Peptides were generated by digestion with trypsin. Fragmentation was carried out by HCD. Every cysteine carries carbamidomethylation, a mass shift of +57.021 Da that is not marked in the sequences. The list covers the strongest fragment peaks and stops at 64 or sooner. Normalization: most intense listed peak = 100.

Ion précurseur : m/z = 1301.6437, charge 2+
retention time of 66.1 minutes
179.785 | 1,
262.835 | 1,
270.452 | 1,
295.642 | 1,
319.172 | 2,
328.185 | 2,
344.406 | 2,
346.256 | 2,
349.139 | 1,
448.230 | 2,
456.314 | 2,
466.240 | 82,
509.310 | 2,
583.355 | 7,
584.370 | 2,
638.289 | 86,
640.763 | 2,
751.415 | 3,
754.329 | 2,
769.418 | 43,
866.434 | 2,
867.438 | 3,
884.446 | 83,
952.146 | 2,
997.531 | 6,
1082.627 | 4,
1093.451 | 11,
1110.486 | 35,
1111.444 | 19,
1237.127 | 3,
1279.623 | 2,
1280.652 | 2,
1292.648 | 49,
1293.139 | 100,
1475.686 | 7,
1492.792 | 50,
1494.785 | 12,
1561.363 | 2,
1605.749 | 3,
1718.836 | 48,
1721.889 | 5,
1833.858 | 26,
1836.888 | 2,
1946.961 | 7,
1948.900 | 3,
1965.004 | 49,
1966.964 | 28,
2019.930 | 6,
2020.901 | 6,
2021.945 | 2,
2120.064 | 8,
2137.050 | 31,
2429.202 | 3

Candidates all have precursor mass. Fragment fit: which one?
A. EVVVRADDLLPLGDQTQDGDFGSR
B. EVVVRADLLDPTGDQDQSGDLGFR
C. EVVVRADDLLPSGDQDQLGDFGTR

EVVVRADDLLPLGDQTQDGDFGSR (A).

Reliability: 99%
Peaks accounted for:
ion	m/z
p-17(2+)	1293.14
y_6	638.29
b_8	884.45
y_4	466.24
b_14	1492.79
p-18(2+)	1292.65
b_18	1965.00
y_16	1718.84
b_7	769.42
y_10	1110.49
b_20	2137.05
y_17	1833.86
y_10-17	1093.45
b_5	583.36
b_18-18	1946.96
y_19	2019.93
b_9	997.53
b_16	1721.89
y_23(2+)	1237.13
b_7-18	751.42
y_15	1605.75
y_18	1948.90
b_8-18	866.43
b_3	328.19
y_4-18	448.23
y_3	319.17